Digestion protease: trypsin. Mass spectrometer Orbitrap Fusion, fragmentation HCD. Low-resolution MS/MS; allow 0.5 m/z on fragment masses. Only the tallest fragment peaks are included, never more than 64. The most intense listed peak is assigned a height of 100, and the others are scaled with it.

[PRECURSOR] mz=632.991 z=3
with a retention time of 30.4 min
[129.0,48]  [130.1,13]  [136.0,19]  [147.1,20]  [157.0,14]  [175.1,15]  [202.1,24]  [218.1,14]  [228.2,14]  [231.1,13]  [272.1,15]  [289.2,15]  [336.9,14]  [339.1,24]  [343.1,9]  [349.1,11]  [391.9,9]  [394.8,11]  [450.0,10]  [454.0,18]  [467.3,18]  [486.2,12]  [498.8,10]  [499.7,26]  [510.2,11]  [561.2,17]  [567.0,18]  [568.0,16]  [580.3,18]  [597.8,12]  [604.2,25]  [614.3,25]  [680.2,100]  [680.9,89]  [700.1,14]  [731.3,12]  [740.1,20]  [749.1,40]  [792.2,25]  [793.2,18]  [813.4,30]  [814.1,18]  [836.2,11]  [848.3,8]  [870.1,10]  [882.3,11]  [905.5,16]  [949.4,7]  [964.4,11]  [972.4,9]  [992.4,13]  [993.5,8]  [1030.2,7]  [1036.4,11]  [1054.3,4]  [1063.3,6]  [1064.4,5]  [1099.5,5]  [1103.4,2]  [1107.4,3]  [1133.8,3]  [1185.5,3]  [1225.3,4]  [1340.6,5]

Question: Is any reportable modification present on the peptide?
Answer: The answer is no.

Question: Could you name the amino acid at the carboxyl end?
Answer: Arginine, written R.

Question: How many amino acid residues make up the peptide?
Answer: The peptide is 16 residues long.

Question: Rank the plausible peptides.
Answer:
- SAIEHPNSYPEVLRER (99%)

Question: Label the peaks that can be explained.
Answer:
175.1  y1
336.9  y5^2
450.0  y7^2
680.2  y11^2
454.0  y11^3
749.1  y12^2
813.4  y13^2
870.1  y14^2
905.5  y15^2
272.1  b3
1225.3  b11
157.0  y1-H2O
740.1  y12-H2O^2
731.3  b7-H2O
510.2  a5
604.2  y15^3 or b11-H2O^2
136.0  Imm-Y